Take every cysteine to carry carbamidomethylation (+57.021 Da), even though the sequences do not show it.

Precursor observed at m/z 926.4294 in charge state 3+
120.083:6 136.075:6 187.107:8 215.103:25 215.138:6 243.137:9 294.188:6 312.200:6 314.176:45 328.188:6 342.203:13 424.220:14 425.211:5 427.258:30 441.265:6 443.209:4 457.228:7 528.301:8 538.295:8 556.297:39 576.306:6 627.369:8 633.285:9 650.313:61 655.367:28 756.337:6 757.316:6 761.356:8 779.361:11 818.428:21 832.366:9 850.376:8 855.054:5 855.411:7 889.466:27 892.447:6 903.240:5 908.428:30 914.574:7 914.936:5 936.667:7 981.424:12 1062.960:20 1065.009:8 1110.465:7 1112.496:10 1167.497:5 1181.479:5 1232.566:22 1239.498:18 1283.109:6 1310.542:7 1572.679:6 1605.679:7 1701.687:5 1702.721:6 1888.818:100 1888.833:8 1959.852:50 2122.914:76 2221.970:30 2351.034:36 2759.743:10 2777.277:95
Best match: DVVLEVYAPWCGHCQALEPEYNK
Confidence: secure
Modified residues: only the fixed ones; Chemical formula: C124H181N31O38S2; Monoisotopic mass: 2776.2625 Da; Precursor error: +1.4 ppm; Bonds covered: 12 of 22; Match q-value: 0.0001; Order not fixed by the main ion series: D1-V2, P9-W10, C11-A16, P19-E20, Y21-K23
Peaks accounted for: 136.075 is imm(Y), 187.107 is a2, 215.103 is b2, 215.138 is int(LE-CO), 243.137 is int(LE), 314.176 is b3, 342.203 is int(VLE), 424.220 is y3, 427.258 is b4, 528.301 is a5, 538.295 is b5-H2O, 556.297 is b5, 627.369 is a6, 633.285 is y5-NH3, 650.313 is y5, 655.367 is b6, 761.356 is y6-H2O, 779.361 is y6, 818.428 is b7, 889.466 is b8, 892.447 is y7, 1167.497 is y19-NH3^2+, 1232.566 is y20^2+, 1605.679 is y13, 1888.818 is y15, 1959.852 is y16, 2122.914 is y17, 2221.970 is y18, 2351.034 is y19, 2777.277 is prec

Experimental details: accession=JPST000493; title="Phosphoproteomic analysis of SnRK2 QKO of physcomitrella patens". The sample: organism: Physcomitrella patens. Digestion: trypsin. MS/MS acquired on TripleTOF 5600.